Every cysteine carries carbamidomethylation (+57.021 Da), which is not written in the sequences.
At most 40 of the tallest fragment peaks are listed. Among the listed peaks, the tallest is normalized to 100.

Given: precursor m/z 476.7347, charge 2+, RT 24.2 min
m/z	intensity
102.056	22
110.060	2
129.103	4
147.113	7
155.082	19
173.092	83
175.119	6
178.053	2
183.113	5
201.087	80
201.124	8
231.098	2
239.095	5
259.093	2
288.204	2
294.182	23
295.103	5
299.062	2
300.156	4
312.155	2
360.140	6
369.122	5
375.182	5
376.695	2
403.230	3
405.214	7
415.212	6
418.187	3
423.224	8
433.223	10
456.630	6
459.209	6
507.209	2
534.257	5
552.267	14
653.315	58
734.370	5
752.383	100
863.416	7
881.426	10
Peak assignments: 147.11 [y1+ +K]; 294.18 [y2+ +F]; 423.22 [y3+ +E]; 552.27 [y4+ +E]; 653.32 [y5+ +T]; 752.38 [y6+ +V]; 376.70 [y6++]; 881.43 [y7+ +E]; 201.09 [b2+ +AE]; 300.16 [b3+ +V]; 129.10 [y1-H2O+]; 405.21 [y3-H2O+]; 534.26 [y4-H2O+]; 734.37 [y6-H2O+]; 863.42 [y7-H2O+]; 173.09 [a2+]; 183.11 [internal VT-H2O]; 201.12 [internal VT]; 231.10 [internal TE]; 259.09 [internal EE]; 360.14 [internal TEE]; 459.21 [internal EVTE]; 507.21 [internal TEEF]; 102.06 [imm E]
Candidate peptides:
#1 AEVTEEFK (prob. 0.99)
Modifications: none
Calculated mass: 951.4549 Da
Mass error: -0.1 ppm
Bond coverage: 7 of 7
Source protein: snRNA-activating protein complex subunit 1 (SNAPC1, Q16533)
Protein's organism: Homo sapiens
Observed mass: 951.455 Da
Stretches of unproven order: none

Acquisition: organism=Homo sapiens. Experimental condition: strain: U2OS; material: cells; method: Q Exactive HF; fraction: F0. The enzyme used for digestion was trypsin. Fragmentation technique: HCD.